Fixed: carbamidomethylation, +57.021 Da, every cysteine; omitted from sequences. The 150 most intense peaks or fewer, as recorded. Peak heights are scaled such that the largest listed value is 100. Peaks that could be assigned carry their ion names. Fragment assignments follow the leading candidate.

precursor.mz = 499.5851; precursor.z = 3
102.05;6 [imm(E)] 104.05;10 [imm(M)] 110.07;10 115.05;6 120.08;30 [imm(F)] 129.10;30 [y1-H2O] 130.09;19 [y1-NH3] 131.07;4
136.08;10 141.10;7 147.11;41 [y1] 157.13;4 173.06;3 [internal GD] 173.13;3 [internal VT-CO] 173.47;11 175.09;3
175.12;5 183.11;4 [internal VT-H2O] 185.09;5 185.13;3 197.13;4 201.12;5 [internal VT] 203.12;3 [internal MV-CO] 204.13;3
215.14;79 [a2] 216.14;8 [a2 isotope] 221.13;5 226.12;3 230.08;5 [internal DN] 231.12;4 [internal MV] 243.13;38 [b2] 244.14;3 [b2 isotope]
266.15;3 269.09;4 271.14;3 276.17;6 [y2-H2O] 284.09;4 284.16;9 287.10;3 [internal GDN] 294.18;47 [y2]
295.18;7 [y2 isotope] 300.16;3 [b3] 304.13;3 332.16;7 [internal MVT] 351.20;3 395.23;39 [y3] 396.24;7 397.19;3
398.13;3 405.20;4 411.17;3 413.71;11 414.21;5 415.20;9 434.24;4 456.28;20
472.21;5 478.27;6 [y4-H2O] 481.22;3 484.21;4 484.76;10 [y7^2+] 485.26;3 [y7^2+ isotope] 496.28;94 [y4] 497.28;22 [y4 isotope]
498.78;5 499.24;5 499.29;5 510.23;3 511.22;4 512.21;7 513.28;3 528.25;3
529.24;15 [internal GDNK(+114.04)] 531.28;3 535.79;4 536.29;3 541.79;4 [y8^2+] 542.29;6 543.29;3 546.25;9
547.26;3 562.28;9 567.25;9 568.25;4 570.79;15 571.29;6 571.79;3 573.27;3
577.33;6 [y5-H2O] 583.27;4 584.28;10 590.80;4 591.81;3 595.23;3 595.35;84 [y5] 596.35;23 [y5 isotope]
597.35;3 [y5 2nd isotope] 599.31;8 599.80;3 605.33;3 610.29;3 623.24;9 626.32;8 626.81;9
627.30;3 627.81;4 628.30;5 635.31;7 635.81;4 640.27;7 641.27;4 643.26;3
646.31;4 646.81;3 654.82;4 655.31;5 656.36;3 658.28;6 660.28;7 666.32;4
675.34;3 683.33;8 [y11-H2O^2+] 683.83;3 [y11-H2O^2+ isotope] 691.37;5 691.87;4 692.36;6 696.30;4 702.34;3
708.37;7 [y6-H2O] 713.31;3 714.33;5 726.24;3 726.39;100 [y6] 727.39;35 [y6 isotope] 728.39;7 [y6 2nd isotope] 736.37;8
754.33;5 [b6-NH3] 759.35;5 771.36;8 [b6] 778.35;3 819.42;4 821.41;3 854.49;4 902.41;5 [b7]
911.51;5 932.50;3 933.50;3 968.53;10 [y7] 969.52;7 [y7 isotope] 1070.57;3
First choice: LEGDNK(+114.04)MVTTFK - 99%
Chemical formula: C64H105N17O22S
Precursor mass error: -0.4 ppm
Backbone bonds with an ion: 10 of 11
Protein's organism: Mus musculus

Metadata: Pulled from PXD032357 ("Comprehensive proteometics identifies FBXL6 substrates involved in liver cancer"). The sample originates from Mus musculus. Experimental condition: material: liver tissue; health: normal tissue. Protein cleavage by trypsin. Fragmentation: HCD; instrument: Orbitrap Fusion.